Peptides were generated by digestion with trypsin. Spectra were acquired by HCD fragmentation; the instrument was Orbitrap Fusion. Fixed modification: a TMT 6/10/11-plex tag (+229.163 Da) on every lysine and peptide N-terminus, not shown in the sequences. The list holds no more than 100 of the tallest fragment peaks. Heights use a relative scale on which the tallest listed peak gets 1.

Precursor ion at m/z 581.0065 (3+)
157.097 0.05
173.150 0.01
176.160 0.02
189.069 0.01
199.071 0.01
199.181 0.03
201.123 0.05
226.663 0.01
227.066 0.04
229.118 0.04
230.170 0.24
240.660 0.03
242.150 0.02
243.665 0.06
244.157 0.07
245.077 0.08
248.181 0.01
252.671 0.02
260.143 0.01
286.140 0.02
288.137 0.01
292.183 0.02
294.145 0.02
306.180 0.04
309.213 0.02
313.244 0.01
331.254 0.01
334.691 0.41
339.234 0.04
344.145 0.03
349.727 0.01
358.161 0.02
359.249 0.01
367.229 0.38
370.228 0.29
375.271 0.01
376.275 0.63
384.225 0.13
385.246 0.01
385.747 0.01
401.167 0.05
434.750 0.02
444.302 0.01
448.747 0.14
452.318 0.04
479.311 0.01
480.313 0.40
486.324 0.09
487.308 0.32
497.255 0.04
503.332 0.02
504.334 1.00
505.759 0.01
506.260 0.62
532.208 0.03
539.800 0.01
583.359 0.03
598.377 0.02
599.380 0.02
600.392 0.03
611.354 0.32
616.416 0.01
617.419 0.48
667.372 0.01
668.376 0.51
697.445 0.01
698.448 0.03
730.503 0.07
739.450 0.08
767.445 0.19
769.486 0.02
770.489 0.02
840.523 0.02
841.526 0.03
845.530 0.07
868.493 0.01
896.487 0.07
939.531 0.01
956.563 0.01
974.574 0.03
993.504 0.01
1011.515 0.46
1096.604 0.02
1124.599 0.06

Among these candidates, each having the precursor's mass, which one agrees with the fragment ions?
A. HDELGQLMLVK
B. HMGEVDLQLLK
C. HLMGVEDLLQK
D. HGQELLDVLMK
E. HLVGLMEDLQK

Selected: C, HLMGVEDLLQK. b and y ions matched to peaks: 2 for A, 5 for B, 22 for C, 2 for D and 9 for E.

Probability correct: 0.99
Labelled peaks: 376.275 (y1) | 504.334 (y2) | 252.671 (y2²⁺) | 617.419 (y3) | 309.213 (y3²⁺) | 730.503 (y4) | 845.530 (y5) | 974.574 (y6) | 367.229 (b1) | 480.313 (b2) | 240.660 (b2²⁺) | 611.354 (b3) | 306.180 (b3²⁺) | 668.376 (b4) | 334.691 (b4²⁺) | 767.445 (b5) | 384.225 (b5²⁺) | 896.487 (b6) | 448.747 (b6²⁺) | 1011.515 (b7) | 506.260 (b7²⁺) | 1124.599 (b8) | 359.249 (y1-NH3) | 486.324 (y2-H2O) | 487.308 (y2-NH3) | 244.157 (y2-NH3²⁺) | 600.392 (y3-NH3) | 956.563 (y6-H2O) | 993.504 (b7-H2O) | 497.255 (b7-H2O²⁺) | 339.234 (a1) | 452.318 (a2) | 583.359 (a3) | 739.450 (a5) | 868.493 (a6) | 1096.604 (a8) | 157.097 (int. GV) | 189.069 (int. MG) | 201.123 (int. VE-CO) | 227.066 (int. ED-H2O) | 229.118 (int. VE) | 242.150 (int. LQ) | 245.077 (int. ED) | 286.140 (int. GVE) | 288.137 (int. MGV) | 344.145 (int. VED) | 358.161 (int. EDL) | 401.167 (int. GVED) | 230.170 (whole tag)